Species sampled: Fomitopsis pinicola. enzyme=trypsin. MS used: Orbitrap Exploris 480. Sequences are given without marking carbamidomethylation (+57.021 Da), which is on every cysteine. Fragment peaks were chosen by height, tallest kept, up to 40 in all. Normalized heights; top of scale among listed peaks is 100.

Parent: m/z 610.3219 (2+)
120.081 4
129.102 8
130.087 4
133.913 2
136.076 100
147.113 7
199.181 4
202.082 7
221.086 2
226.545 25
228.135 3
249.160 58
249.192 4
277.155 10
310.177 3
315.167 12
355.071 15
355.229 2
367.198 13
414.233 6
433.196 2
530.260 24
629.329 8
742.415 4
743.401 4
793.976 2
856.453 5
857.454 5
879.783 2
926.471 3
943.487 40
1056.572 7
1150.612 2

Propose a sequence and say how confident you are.
YLSNLVYGYK [99%]

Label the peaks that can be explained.
147.113	y1
310.177	y2
367.198	y3
530.260	y4
629.329	y5
315.167	y5²⁺
742.415	y6
856.453	y7
943.487	y8
1056.572	y9
277.155	b2
129.102	y1-H2O
130.087	y1-NH3
926.471	y8-NH3
249.160	a2
202.082	SN internal
228.135	NL internal
414.233	SNLV internal
136.076	immonium Y
857.454	y7 M+1

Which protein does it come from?
Proteasome subunit beta (FOMPIDRAFT_1025230, S8FEG6, Fomitopsis schrenkii), residues 164 to 173.

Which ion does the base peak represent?
The signal at m/z 136.076 is annotated immonium Y: the immonium ion of tyrosine.

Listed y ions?
y1, y2, y3, y4, y5, y6, y7, y8 and y9.